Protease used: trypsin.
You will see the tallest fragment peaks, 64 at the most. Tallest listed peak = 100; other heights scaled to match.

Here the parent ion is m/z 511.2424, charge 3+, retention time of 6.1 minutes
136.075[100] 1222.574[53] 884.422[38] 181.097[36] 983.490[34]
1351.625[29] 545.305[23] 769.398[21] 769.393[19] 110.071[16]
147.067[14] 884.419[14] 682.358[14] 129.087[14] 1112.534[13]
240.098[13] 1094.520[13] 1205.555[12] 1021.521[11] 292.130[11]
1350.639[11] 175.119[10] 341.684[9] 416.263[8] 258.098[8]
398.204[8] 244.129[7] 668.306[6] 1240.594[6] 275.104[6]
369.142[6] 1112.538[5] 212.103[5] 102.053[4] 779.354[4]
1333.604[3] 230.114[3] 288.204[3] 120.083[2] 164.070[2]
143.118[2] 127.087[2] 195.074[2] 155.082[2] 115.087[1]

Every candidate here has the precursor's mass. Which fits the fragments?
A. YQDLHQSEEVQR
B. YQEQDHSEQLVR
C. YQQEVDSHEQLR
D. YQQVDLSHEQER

C, namely YQQEVDSHEQLR.

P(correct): 99%
Explained peaks:
110.071	immonium H
136.075	immonium Y
175.119	y1
275.104	b2-NH3
288.204	y2
292.130	b2
341.684	y5 2+
416.263	y3
545.305	y4
682.358	y5
769.393	y6
884.422	y7
983.490	y8
1094.520	y9-H2O
1112.534	y9
1222.574	y10-H2O
1240.594	y10
1350.639	y11-H2O
1351.625	y11-NH3